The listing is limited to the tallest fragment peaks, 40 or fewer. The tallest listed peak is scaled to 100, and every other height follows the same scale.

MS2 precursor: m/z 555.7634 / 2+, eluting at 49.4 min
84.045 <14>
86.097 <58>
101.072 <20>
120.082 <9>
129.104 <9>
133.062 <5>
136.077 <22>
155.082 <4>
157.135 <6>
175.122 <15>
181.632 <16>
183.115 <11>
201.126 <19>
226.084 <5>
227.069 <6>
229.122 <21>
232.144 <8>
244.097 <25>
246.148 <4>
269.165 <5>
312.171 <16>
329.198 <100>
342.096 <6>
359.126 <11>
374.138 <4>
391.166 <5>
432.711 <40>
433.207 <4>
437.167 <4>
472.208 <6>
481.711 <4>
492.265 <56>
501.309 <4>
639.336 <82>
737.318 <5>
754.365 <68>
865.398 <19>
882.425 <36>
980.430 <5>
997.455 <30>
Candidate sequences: {"LDQDFYPGR": "99%"}
Theoretical neutral mass: 1109.5142 Da | Error: -1.7 ppm | Explained intensity: 88% | Bonds covered: 8 of 8 | Neutral mass: 1109.512 Da | Order not shown by the fragments: none
What each peak is: 175.122 y1, 232.144 y2, 329.198 y3, 492.265 y4, 639.336 y5, 754.365 y6, 882.425 y7, 997.455 y8, 229.122 b2, 472.208 b4, 312.171 y3-NH3, 865.398 y7-NH3, 432.711 y7-H2O++, 433.207 y7-NH3++, 980.430 y8-NH3, 201.126 a2, 244.097 internal DQ, 359.126 internal DQD, 391.166 internal QDF, 84.045 imm. Q-NH3, 86.097 imm. L/I, 101.072 imm. Q, 120.082 imm. F, 136.077 imm. Y

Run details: Species sampled: Arabidopsis thaliana. Recorded for this sample: genotype: DCS3 overexpression (HA tag); treatment: immunoprecipitation bait DCS3 (HA tag). Protein cleavage by trypsin. The mass spectrometer used was Orbitrap Fusion, with HCD as the fragmentation method.